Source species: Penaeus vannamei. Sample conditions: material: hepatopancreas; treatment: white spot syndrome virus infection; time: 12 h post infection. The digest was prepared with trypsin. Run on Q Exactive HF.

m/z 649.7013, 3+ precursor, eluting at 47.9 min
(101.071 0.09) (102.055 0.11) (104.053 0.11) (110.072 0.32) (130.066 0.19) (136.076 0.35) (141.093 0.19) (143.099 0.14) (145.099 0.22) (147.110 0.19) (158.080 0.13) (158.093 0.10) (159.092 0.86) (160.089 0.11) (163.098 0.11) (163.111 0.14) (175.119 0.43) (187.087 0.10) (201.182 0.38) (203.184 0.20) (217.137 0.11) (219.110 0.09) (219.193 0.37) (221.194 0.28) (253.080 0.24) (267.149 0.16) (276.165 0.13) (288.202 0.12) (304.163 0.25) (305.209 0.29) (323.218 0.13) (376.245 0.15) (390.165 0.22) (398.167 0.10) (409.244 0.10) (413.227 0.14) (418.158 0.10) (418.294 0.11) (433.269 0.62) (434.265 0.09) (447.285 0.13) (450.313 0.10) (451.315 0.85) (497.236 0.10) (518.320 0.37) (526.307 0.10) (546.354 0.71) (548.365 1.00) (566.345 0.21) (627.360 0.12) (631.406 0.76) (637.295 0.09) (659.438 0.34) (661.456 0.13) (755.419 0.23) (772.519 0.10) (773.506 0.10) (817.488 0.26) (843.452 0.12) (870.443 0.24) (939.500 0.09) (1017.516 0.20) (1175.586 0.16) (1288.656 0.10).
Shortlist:
1) [iTRAQ8plex]-QIILGTFDQTIHTR [secure]
Modifications: an iTRAQ 8-plex tag on the N-terminus | Elemental formula: C80[13C]7H143N24[15N]O25 | Theoretical neutral mass: 1946.0892 Da | Share of listed intensity explained: 28% | Bond coverage: 12 of 13 | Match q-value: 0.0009 | Precursor neutral mass: 1946.082 Da | Order not shown by the fragments: G5-T6
What each peak is:
175.119,y(1)
276.165,y(2)
413.227,y(3)
526.307,y(4)
627.360,y(5)
755.419,y(6)
870.443,y(7)
1017.516,y(8)
1175.586,y(10)
1288.656,y(11)
433.269,b(1)
546.354,b(2)
659.438,b(3)
772.519,b(4)
158.093,y(1)-17
101.071,immonium Q
110.072,immonium H